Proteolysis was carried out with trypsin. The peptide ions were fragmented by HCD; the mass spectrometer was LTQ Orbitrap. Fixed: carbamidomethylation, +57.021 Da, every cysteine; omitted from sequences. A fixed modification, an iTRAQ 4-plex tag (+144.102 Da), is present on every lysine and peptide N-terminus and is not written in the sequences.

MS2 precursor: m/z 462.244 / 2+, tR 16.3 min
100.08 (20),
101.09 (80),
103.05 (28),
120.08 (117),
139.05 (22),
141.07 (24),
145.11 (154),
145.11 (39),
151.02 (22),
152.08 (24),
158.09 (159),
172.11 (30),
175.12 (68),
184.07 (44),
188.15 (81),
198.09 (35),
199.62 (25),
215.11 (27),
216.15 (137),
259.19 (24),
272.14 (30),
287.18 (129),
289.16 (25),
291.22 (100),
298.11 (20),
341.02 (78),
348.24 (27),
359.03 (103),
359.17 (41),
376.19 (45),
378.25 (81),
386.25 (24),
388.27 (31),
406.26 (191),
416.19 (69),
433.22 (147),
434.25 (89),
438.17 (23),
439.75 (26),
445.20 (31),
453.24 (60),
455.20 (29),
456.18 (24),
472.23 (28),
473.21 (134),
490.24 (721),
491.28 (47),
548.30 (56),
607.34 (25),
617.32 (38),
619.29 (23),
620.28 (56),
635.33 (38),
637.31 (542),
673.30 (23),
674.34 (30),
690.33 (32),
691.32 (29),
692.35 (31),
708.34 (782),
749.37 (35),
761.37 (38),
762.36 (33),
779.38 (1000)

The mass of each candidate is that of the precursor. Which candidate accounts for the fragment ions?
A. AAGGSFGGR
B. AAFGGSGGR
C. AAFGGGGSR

B: AAFGGSGGR.

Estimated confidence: 99%
Peak annotations:
- y(8), 708.34
- y(6), 490.24
- y(7), 637.31
- a(3), 406.26
- y(1)-NH3, 158.09
- tag ion, 145.11
- y(5), 433.22
- b(1), 216.15
- y(6)-NH3, 473.21
- b(2), 287.18
- F immonium, 120.08
- b(3), 434.25
- a(1), 188.15
- y(5)-NH3, 416.19
- y(1), 175.12
- precursor-H2O^2, 453.24
- y(7)-NH3, 620.28
- b(5), 548.30
- b(4), 491.28
- y(4), 376.19
- y(4)-NH3, 359.17
- b(6)-H2O, 617.32
- b(6), 635.33
- b(8), 749.37
- y(8)-H2O, 690.33
- b(7), 692.35
- y(3)-NH3, 272.14
- b(7)-H2O, 674.34
- y(8)-NH3, 691.32
- y(6)-H2O, 472.23
- y(2)-NH3, 215.11
- y(3), 289.16
- a(6), 607.34
- a(2), 259.19
- y(7)-H2O, 619.29